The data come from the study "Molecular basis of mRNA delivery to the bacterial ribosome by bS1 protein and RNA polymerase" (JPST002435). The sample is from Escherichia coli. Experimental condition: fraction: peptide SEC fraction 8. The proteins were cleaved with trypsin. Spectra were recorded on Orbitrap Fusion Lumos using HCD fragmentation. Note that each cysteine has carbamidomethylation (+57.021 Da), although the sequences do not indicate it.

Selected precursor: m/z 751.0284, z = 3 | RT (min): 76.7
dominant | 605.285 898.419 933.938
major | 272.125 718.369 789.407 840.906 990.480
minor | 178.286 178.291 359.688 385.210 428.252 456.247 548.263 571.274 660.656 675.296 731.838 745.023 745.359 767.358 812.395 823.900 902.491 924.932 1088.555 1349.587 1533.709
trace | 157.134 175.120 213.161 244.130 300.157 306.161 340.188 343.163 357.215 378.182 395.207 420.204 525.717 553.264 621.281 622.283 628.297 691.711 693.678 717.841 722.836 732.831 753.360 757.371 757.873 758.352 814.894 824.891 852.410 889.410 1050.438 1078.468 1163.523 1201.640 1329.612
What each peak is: 175.120 y1 | 306.161 y2 | 420.204 y3 | 548.263 y4 | 605.285 y5 | 718.369 y6 | 359.688 y6(2+) | 789.407 y7 | 395.207 y7(2+) | 902.491 y8 | 1088.555 y10 | 1201.640 y11 | 812.395 y15(2+) | 840.906 y16(2+) | 898.419 y17(2+) | 933.938 y18(2+) | 990.480 y19(2+) | 660.656 y19(3+) | 693.678 y20(3+) | 272.125 b3 | 385.210 b4 | 456.247 b5 | 571.274 b6 | 628.297 b7 | 1050.438 b11 | 1163.523 b12 | 1349.587 b14 | 1533.709 b16 | 889.410 y17-H2O(2+) | 924.932 y18-H2O(2+) | 553.264 b6-H2O | 244.130 a3 | 357.215 a4 | 428.252 a5 | 745.023 precursor-H2O(3+) | 745.359 precursor-NH3(3+) | 213.161 internal VL | 300.157 internal LAD | 343.163 internal GPST
Sequences that fit:
1) GDVLADGPSTDLGELALGQNMR plus a sodium ion in place of a proton (+21.982 Da), site not determined: 90%
Protein's organism: Escherichia coli; Neutral mass: 2250.063 Da